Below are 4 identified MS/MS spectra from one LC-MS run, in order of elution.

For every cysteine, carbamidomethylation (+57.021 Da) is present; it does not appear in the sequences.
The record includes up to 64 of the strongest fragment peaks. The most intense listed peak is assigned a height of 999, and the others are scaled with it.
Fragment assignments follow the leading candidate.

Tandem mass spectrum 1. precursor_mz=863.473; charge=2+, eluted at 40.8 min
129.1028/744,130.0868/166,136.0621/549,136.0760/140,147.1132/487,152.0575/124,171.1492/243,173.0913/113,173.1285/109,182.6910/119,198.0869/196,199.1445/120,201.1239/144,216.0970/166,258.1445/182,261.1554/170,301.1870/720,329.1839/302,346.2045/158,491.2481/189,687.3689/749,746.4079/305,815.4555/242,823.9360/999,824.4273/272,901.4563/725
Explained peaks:
| m/z | ion |
|---|---|
| 147.1132 | y1 +K |
| 261.1554 | y2 +N |
| 491.2481 | y4 +TE |
| 687.3689 | y6 +PV |
| 815.4555 | y7 +K |
| 216.0970 | b3 +ASG |
| 329.1839 | b4 +L |
| 129.1028 | y1-18 |
| 130.0868 | y1-17 |
| 198.0869 | b3-18 |
| 301.1870 | a4 |
| 258.1445 | SGL internal |
Ranking:
#1 ASGLLSGPEVKPVTENK (0.90)
Calculated mass: 1724.9309 Da; Bond coverage: 7 of 16; Residues the ladder does not order: A1-G3, L5-V10, P12-V13, T14-E15

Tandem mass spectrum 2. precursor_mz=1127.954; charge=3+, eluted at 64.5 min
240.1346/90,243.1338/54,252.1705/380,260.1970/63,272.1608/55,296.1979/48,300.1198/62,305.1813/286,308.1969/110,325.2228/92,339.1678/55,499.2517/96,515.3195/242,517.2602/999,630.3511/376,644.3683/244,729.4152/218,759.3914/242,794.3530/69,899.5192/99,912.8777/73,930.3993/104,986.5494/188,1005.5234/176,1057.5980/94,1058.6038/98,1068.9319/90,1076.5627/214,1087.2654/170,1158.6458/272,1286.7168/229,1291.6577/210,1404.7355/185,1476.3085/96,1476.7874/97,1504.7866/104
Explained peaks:
| m/z | ion |
|---|---|
| 305.1813 | y3 +SAK |
| 517.2602 | y5 +PD |
| 630.3511 | y6 +L |
| 729.4152 | y7 +V |
| 899.5192 | y9 +GI |
| 986.5494 | y10 +S |
| 1057.5980 | y11 +A |
| 1158.6458 | y12 +T |
| 1286.7168 | y13 +K |
| 1476.3085 | y28^2 |
| 499.2517 | y5-18 |
| 243.1338 | IE internal |
| 300.1198 | PDS internal |
| 1058.6038 | y11 13C |
Ranking:
#1 [Acetyl]-M[Oxidation]LKPLGDRVVIELVESEEKTASGIVLPDSAK (0.85)
#2 M[Oxidation]LK[Acetyl]PLGDRVVIELVESEEKTASGIVLPDSAK (0.05)
Too few site-determining ions to place the modification firmly.
Calculated mass: 3380.8113 Da; Bond coverage: 10 of 30; Residues the ladder does not order: M1-K3, P4-E18, G23-I24, P27-D28, S29-K31

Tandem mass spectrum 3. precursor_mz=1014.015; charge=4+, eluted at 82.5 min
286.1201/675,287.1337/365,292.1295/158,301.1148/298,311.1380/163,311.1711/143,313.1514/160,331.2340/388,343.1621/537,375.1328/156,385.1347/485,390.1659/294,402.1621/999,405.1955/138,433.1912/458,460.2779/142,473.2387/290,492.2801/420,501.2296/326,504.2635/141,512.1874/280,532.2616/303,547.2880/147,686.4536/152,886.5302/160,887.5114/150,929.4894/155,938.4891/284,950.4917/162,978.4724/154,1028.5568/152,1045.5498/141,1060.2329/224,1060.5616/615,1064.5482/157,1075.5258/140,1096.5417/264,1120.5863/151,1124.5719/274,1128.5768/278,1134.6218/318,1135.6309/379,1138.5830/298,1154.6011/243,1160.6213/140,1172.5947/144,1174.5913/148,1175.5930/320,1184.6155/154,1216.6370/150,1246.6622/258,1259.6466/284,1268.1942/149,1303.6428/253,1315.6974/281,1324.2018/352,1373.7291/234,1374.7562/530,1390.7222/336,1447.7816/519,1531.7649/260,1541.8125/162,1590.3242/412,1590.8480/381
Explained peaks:
| m/z | ion |
|---|---|
| 331.2340 | y3 +LAK |
| 460.2779 | y4 +E |
| 686.4536 | y6 +LL |
| 886.5302 | y8 +AE |
| 1134.6218 | y10 +TF |
| 1324.2018 | y23^2 |
| 1373.7291 | y24^2 +V |
| 1060.2329 | y28^3 |
| 287.1337 | b3 +TNA |
| 402.1621 | b4 +D |
| 501.2296 | b5 +V |
| 1315.6974 | y23-17^2 |
| 385.1347 | b4-17 |
| 473.2387 | a5 |
| 286.1201 | MPG internal |
| 301.1148 | NAD internal |
| 343.1621 | DVQ internal |
| 375.1328 | QDM internal |
| 433.1912 | PGMF internal |
| 532.2616 | PGMFV internal |
| 1060.5616 | y28^3 13C |
| 1135.6309 | y10 13C |
Ranking:
#1 TNADVQDMPGMFVNTLALRMEAKEQQTFAELLELAK (0.90)
Calculated mass: 4052.0057 Da; Bond coverage: 11 of 35; Residues the ladder does not order: T1-A3, Q6-M8, P9-F12, N14-Q26, T27-F28, A29-E30, L34-K36

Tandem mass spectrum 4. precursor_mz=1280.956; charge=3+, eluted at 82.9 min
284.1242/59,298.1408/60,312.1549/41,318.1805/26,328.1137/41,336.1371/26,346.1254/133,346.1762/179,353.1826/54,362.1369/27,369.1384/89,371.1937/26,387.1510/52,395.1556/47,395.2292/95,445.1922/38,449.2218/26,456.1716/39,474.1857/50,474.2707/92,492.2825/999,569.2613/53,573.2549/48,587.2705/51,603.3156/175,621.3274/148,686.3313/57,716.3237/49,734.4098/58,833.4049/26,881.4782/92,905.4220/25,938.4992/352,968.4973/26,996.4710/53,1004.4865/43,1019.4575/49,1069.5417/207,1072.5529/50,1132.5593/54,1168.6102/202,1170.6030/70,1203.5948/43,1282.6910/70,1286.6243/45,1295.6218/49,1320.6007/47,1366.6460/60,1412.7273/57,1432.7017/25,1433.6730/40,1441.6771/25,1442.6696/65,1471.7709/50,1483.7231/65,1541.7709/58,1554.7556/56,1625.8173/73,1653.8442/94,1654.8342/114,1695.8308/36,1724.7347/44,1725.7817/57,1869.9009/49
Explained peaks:
| m/z | ion |
|---|---|
| 395.2292 | y3 +FTK |
| 492.2825 | y4 +P |
| 621.3274 | y5 +E |
| 734.4098 | y6 +I |
| 881.4782 | y7 +F |
| 938.4992 | y8 +G |
| 1069.5417 | y9 +M |
| 1168.6102 | y10 +V |
| 1412.7273 | y12 +MI |
| 1541.7709 | y13 +E |
| 1366.6460 | y24^2 |
| 445.1922 | b4 |
| 573.2549 | b5 +Q |
| 686.3313 | b6 +L |
| 833.4049 | b7 +F |
| 996.4710 | b8 +Y |
| 1483.7231 | b12 |
| 1653.8442 | b14 +GI |
| 1869.9009 | b16 +SE |
| 474.2707 | y4-18 |
| 603.3156 | y5-18 |
| 1625.8173 | y14-17 |
| 1695.8308 | y15-18 |
| 298.1408 | b3-18 |
| 318.1805 | GFI internal |
| 328.1137 | SEE-18 internal |
| 336.1371 | MGF internal |
| 346.1254 | SEE internal |
| 346.1762 | PFT internal |
| 353.1826 | EQL-18 internal |
| 362.1369 | TEM internal |
| 369.1384 | EEQ-18 internal |
| 371.1937 | EQL internal |
| 387.1510 | EEQ internal |
| 449.2218 | MGFI internal |
| 474.1857 | SEEQ internal |
| 1654.8342 | b14 13C |
Ranking:
#1 VSEEQLFYLMSRGISEEEATEMIVMGFIEPFTK (0.99)
Calculated mass: 3839.8348 Da; Bond coverage: 19 of 32; Residues the ladder does not order: V1-E4, M10-R12, G13-I14, S15-E16, E17-T20, M22-I23, F31-K33

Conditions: Sample from Bacillus subtilis. Conditions of this sample: extract: phosphopeptide enrichment. Protease for the digest: trypsin. Measurements were performed with TripleTOF 5600 as the instrument.